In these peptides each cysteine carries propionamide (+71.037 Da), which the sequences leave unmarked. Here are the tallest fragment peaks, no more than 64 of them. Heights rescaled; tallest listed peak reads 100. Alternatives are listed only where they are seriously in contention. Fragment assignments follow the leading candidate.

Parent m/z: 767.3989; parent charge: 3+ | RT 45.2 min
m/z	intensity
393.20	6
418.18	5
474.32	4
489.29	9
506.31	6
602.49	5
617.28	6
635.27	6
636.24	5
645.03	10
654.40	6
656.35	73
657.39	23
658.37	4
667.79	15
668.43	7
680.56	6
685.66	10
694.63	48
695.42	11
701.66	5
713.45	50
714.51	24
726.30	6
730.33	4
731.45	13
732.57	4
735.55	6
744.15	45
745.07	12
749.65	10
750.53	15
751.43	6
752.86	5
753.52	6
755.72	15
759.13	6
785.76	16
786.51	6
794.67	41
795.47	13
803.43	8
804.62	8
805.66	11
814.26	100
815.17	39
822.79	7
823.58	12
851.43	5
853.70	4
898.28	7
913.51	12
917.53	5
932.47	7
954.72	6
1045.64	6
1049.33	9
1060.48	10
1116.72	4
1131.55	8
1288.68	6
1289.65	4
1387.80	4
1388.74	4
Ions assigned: 656.35 y7, 713.45 y8 +G, 814.26 y9 +T, 913.51 y10 +V, 898.28 y18++, 954.72 y19++ +I, 393.20 b3 +NDY, 506.31 b4 +I, 635.27 b5 +E, 851.43 b7 +TD, 1288.68 b11, 645.03 b11++, 1387.80 b12 +V, 694.63 b12++, 744.15 b13++ +V, 794.67 b14++ +T, 1049.33 b20++, 489.29 b4-NH3, 617.28 b5-H2O, 657.39 y7 iso1, 714.51 y8 iso1, 815.17 y9 iso1, 1289.65 b11 iso1, 1388.74 b12 iso1
Top candidate: NDYIETDKPIVVVTGPGPNSGK
Chance of being right: 0.90
Formula: C101H162N26O35 | Matched intensity: 63% | Bond coverage: 10 of 21 | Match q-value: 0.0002 | Precursor neutral mass: 2299.175 Da | Order not fixed by the main ion series: N1-Y3, T6-D7, K8-V11, P16-S20, G21-K22

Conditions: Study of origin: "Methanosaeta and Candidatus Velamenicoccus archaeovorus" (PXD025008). Experimental condition: run type: fraction series; organism: Methanosaeta and Candidatus Velamenicoccus archaeovorus (enrichment culture); material: cells; medium: methanogenic medium with limonene as carbon source; extract: 10 000 S pellet (10kS cells); fraction: gel slice 02. Digestion enzyme: trypsin. For these measurements the instrument was LTQ Orbitrap Velos and fragmentation was done by CID. Fragment masses are of low resolution, good to about 0.5 m/z.